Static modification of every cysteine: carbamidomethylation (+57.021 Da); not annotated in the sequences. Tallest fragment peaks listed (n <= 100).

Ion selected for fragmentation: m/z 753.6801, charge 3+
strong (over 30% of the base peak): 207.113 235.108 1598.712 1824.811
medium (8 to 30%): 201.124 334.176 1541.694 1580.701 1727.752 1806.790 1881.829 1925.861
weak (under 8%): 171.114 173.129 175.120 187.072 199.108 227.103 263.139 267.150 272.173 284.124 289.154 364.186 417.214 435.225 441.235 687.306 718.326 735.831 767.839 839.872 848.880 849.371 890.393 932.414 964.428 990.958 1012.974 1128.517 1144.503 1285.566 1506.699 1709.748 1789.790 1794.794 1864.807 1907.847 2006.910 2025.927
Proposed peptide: no peptide assigned
Measured neutral mass: 2258.018 Da

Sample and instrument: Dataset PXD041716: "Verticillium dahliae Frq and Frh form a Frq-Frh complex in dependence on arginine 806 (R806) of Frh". The analysed material came from Verticillium dahliae JR2. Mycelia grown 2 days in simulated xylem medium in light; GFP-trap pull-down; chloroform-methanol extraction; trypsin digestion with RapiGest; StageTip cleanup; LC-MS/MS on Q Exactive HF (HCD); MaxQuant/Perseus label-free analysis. Conditions of this sample: strain: JR2; material: mycelium; medium: simulated xylem medium; time: 2 days; extract: GFP pull-down eluate. The digest was prepared with trypsin. Source instrument: Q Exactive HF. Peaks come from MaxQuant's processed lists, in which most multiply charged fragments are given as 1+.